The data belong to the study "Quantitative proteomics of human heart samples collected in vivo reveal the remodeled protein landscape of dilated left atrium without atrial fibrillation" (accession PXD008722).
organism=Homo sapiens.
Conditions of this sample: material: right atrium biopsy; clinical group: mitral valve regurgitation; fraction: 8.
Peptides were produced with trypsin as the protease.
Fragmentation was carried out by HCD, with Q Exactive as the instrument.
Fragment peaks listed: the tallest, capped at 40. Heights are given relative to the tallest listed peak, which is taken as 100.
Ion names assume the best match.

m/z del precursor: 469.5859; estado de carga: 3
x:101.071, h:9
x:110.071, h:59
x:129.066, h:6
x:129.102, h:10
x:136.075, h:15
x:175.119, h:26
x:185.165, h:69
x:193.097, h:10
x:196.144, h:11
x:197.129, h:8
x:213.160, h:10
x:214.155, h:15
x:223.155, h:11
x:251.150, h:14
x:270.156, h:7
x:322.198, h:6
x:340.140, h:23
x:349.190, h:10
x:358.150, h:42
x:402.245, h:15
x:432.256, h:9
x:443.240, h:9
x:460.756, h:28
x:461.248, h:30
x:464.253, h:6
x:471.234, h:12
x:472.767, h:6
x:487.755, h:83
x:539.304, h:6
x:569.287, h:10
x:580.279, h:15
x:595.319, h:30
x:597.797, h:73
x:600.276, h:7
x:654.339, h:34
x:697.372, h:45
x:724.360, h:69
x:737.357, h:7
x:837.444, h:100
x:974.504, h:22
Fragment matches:
* 175.12 = y1
* 432.26 = y3
* 595.32 = y4
* 724.36 = y5
* 837.44 = y6
* 974.50 = y7
* 487.76 = y7++
* 569.29 = y8++
* 597.80 = y9++
* 654.34 = y10++
* 213.16 = b2
* 185.17 = a2
* 223.16 = int. HL-CO
* 251.15 = int. HL
* 358.15 = int. GYH
* 471.23 = int. IGYH
* 110.07 = Imm-H
* 136.08 = Imm-Y
Putative IDs:
1) VIGYHLEYKER [very high]
Elemental formula: C65H99N17O18
Theoretical neutral mass: 1405.7354 Da
Precursor mass error: +0.3 ppm
Share of listed intensity explained: 70%
Cleavages seen: 9 of 10
Protein's organism: Homo sapiens